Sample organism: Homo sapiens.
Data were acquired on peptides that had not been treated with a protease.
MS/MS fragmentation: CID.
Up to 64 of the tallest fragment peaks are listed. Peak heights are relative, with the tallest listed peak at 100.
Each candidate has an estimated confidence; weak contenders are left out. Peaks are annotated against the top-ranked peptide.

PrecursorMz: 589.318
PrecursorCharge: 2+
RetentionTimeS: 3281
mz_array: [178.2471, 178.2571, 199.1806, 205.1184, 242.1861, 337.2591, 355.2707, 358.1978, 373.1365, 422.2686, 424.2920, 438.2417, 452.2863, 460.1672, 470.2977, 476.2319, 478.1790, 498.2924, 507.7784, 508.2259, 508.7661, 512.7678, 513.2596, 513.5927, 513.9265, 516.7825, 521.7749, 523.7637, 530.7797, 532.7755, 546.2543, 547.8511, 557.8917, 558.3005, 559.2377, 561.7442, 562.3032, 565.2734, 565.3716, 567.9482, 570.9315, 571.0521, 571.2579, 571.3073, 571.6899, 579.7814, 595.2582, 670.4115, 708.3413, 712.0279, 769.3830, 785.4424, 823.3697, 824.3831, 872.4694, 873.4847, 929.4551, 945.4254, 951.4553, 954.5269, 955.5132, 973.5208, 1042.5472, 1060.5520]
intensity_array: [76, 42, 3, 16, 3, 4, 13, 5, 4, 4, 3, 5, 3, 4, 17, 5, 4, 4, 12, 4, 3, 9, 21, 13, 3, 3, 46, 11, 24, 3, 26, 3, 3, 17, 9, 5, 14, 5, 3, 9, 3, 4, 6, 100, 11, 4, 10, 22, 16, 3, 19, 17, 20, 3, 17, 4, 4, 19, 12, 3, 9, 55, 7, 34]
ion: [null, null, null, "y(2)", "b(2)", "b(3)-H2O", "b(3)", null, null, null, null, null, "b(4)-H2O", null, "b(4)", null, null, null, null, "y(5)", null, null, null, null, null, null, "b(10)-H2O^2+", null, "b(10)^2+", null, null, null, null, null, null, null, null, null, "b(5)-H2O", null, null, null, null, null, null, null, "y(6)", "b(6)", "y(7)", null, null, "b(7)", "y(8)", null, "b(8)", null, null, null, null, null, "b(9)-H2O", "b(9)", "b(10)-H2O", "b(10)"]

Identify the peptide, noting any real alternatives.
KLLDLSDSTSV (99%)